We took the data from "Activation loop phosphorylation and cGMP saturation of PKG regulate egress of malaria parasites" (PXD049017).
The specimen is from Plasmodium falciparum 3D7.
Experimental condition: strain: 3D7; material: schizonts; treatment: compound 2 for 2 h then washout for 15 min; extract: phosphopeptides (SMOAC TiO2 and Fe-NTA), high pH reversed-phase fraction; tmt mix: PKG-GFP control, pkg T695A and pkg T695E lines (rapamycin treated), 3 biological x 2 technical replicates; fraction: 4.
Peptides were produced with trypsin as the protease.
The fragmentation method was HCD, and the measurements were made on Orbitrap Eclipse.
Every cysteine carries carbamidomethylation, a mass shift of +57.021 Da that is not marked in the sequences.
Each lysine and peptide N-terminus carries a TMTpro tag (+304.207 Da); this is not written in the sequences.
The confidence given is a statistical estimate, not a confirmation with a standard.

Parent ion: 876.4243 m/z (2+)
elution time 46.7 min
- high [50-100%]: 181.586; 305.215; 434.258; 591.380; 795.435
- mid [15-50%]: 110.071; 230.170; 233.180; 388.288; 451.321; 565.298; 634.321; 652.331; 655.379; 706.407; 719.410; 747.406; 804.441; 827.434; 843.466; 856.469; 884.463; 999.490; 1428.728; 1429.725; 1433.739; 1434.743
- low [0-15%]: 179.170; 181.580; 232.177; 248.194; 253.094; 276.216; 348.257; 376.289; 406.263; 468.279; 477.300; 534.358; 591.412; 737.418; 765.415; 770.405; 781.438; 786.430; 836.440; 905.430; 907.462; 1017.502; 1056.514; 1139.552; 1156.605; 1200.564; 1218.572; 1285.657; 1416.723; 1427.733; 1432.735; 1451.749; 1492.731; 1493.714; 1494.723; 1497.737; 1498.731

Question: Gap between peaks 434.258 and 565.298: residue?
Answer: A difference of 131.040 is observed; it matches methionine (M), residue mass 131.040.

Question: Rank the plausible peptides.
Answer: EMS[Phospho]IHDGM[Oxidation]K
Estimated confidence: 0.99
Lower-ranked matches: none

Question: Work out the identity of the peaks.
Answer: 591.380 -> y3-64, 434.258 -> b1, 305.215 -> intact tag, 634.321 -> b3-98, 999.490 -> b6-98, 451.321 -> y1, 747.406 -> b4-98, 843.466 -> y5-64, 706.407 -> y4-64, 655.379 -> y3, 827.434 -> precursor-98^2, 110.071 -> immonium H, 565.298 -> b2, 884.463 -> b5-98, 406.263 -> a1, 534.358 -> y2-64, 1056.514 -> b7-98, 770.405 -> y4, 907.462 -> y5